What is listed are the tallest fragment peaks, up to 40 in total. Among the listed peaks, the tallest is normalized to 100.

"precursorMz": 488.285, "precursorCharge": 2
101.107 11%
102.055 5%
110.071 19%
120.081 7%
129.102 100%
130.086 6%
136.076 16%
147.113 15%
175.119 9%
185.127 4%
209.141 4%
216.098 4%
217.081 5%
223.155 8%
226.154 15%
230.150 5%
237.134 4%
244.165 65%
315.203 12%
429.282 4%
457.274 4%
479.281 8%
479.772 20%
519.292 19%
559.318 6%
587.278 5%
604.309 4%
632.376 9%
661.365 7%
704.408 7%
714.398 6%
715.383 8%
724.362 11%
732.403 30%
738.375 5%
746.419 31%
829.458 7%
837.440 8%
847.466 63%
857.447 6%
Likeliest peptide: KTNIGFAPK
Assignment confidence: 99%
PTMs: none
Formula: C45H74N12O12
Calculated monoisotopic mass: 974.5549 Da
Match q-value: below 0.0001
Neutral mass: 974.555 Da
Residues the ladder does not order: G5-F6
Fragment ions:
101.107 11% <a1+>
102.055 5% <unknown>
110.071 19% <unknown>
120.081 7% <imm F>
129.102 100% <y1-H2O+>
130.086 6% <y1-NH3+>
136.076 16% <unknown>
147.113 15% <y1+>
175.119 9% <unknown>
185.127 4% <unknown>
209.141 4% <unknown>
216.098 4% <int(TN)>
217.081 5% <unknown>
223.155 8% <unknown>
226.154 15% <y2-H2O+>
230.150 5% <b2+>
237.134 4% <unknown>
244.165 65% <y2+>
315.203 12% <y3+>
429.282 4% <a4+>
457.274 4% <b4+>
479.281 8% <parent-H2O++>
479.772 20% <parent-NH3++>
519.292 19% <y5+>
559.318 6% <unknown>
587.278 5% <unknown>
604.309 4% <unknown>
632.376 9% <y6+>
661.365 7% <b6+>
704.408 7% <a7+>
714.398 6% <b7-H2O+>
715.383 8% <b7-NH3+>
724.362 11% <unknown>
732.403 30% <b7+>
738.375 5% <unknown>
746.419 31% <y7+>
829.458 7% <b8+>
837.440 8% <unknown>
847.466 63% <y8+>
857.447 6% <unknown>

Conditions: Protease used: trypsin. Fragmentation: HCD; instrument: Orbitrap Exploris 480.